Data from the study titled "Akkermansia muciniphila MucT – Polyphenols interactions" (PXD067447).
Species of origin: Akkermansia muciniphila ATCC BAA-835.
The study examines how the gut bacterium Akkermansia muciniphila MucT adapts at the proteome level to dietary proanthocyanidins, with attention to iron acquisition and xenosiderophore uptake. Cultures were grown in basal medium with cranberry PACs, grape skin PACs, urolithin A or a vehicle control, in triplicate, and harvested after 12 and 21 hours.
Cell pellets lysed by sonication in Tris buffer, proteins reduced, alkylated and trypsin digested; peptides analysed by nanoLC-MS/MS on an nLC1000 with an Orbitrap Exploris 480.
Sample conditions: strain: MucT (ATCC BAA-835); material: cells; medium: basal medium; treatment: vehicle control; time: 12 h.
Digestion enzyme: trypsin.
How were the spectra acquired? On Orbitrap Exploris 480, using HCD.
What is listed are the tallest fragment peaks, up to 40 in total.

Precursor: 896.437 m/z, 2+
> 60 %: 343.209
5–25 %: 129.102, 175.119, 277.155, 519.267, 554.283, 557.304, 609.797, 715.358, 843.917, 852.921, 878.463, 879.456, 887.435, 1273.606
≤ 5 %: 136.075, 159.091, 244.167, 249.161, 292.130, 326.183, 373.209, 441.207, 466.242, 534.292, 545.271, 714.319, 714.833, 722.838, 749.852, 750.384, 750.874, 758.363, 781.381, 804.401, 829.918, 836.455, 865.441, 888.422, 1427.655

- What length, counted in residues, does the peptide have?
  It has 15 residues.

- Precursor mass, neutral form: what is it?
  Evaluating 2 × (m/z − 1.00728) gives 1790.859 Da.

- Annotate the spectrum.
  292.130 is y2; 519.267 is y4; 804.401 is y7; 545.271 is y9²⁺; 609.797 is y10²⁺; 722.838 is y12²⁺; 758.363 is y13²⁺; 277.155 is b2; 1273.606 is b11; 715.358 is b12²⁺; 750.874 is b13²⁺; 843.917 is b14²⁺; 1427.655 is y12-NH3; 749.852 is y13-NH3²⁺; 249.161 is a2; 887.435 is parent-H2O²⁺; 136.075 is Imm-Y; 159.091 is Imm-W

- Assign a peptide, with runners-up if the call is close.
  YLAPEEREAVDRAWS
Conf.: near certain, 99%

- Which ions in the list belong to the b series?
  b2, b11, b12, b13 and b14.

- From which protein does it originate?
  Uncharacterized protein (Amuc_1272, B2URL2), residues 264 to 278.

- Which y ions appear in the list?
  y2, y4, y7, y9, y10, y12 and y13.

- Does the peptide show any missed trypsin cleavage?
  2: after R7 and R12.